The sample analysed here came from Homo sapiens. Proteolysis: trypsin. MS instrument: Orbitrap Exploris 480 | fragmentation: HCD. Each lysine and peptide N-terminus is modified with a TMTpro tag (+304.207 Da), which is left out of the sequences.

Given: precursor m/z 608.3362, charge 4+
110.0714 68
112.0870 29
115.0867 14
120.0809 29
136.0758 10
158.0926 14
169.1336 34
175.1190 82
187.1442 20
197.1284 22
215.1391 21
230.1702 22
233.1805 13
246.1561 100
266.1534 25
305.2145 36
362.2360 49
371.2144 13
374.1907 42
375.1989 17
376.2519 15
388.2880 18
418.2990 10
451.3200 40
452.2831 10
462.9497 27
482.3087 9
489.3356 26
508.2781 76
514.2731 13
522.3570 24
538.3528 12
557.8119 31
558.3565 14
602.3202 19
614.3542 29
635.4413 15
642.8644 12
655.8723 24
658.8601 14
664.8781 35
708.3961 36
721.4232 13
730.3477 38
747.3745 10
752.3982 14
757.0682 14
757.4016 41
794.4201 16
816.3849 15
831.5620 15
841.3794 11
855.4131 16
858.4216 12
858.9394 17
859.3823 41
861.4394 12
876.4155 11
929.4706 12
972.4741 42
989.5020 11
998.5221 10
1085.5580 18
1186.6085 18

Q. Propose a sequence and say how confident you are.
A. GPVREGDVLTLLESEREAR - very high

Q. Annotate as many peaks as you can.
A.
| m/z | ion |
|---|---|
| 112.0870 | imm. R-17 |
| 158.0926 | y1-17 |
| 169.1336 | internal PV-28 |
| 175.1190 | y1 |
| 187.1442 | internal LT-28 |
| 197.1284 | internal PV |
| 215.1391 | internal LT |
| 246.1561 | y2 |
| 266.1534 | y4^2+ |
| 305.2145 | whole tag |
| 362.2360 | b1 |
| 374.1907 | y6^2+ |
| 375.1989 | y3 |
| 508.2781 | b7^2+ |
| 514.2731 | y4-17 |
| 557.8119 | b8^2+ |
| 558.3565 | b3 |
| 602.3202 | y10^2+ |
| 614.3542 | b9^2+ |
| 655.8723 | b10-18^2+ |
| 658.8601 | y11^2+ |
| 664.8781 | b10^2+ |
| 708.3961 | y12^2+ |
| 721.4232 | b11^2+ |
| 730.3477 | y6-17 |
| 747.3745 | y6 |
| 757.4016 | y13-17^2+ |
| 794.4201 | y14^2+ |
| 858.9394 | y15^2+ |
| 859.3823 | y7-17 |
| 876.4155 | y7 |
| 972.4741 | y8-17 |
| 989.5020 | y8 |
| 998.5221 | b7-17 |
| 1085.5580 | y9-17 |
| 1186.6085 | y10-17 |